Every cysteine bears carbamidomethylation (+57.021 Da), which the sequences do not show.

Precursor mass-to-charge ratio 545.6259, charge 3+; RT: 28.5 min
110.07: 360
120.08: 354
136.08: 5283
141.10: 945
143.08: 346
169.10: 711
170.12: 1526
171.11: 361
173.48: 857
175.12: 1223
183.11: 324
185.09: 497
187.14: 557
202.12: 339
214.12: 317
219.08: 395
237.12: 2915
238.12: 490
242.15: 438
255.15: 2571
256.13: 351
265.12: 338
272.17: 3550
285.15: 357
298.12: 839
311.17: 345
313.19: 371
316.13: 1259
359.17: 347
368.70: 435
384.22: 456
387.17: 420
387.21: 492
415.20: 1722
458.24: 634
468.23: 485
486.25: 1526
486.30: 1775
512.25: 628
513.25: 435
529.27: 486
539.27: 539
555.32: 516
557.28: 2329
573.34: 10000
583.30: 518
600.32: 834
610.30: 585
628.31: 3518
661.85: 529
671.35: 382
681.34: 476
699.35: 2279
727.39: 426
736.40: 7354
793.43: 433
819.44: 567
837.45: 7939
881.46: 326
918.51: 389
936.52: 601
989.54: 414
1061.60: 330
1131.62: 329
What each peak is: 136.08 -> Y immonium | 141.10 -> a2+ | 143.08 -> internal-AA | 169.10 -> b2+ | 171.11 -> internal-VA | 175.12 -> y1+ | 185.09 -> internal-PS | 214.12 -> internal-AAA | 219.08 -> internal-SM | 237.12 -> internal-TY-CO | 242.15 -> internal-VAA | 255.15 -> y2-NH3+ | 256.13 -> b3+ | 265.12 -> internal-TY | 272.17 -> y2+ | 298.12 -> internal-PSM-H2O | 313.19 -> internal-VAAA | 316.13 -> internal-PSM | 368.70 -> y5++ | 415.20 -> internal-PSMV | 468.23 -> b5-H2O+ | 486.30 -> y3+ | 539.27 -> b6-H2O+ | 555.32 -> y4-H2O+ | 557.28 -> b6+ | 573.34 -> y4+ | 610.30 -> b7-H2O+ | 628.31 -> b7+ | 671.35 -> a8+ | 681.34 -> b8-H2O+ | 699.35 -> b8+ | 736.40 -> y5+ | 819.44 -> y6-H2O+ | 837.45 -> y6+ | 881.46 -> b10-H2O+ | 918.51 -> y7-H2O+ | 936.52 -> y7+ | 989.54 -> y8-H2O+ | 1131.62 -> y10-H2O+
Rank 1: APSMVAAAVTYSK[hydroxyisobutyryl]PR
Assignment confidence: 0.90
Modifications: hydroxyisobutyrylation on K13
Elemental formula: C72H119N19O22S
Mass error: +3.7 ppm
Share of listed intensity explained: 82%
Backbone bonds with an ion: 11 of 14

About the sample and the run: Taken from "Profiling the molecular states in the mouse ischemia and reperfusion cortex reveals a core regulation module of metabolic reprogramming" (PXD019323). Organism: Mus musculus. Proteolysis was carried out with trypsin. Spectra were recorded on Q Exactive Plus using HCD fragmentation.